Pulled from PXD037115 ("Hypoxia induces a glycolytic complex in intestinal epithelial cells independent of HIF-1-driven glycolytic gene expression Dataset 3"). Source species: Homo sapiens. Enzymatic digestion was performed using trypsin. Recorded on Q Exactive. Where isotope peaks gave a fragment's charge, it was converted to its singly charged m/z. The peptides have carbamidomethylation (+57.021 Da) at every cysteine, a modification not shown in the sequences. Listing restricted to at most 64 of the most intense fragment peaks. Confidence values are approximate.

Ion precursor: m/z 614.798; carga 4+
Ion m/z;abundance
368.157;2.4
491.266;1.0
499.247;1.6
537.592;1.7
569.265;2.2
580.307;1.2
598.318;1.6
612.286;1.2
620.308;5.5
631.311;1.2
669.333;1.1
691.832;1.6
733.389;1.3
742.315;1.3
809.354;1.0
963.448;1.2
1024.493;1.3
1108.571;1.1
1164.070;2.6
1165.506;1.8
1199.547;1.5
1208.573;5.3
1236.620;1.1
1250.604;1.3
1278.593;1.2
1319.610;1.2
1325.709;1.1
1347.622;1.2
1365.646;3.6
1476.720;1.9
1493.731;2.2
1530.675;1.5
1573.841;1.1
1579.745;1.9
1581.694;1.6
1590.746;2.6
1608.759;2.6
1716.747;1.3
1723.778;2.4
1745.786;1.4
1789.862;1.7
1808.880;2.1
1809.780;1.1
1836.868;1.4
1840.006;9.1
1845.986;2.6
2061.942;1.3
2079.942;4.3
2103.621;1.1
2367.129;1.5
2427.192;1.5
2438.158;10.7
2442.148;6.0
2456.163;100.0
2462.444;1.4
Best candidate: unknown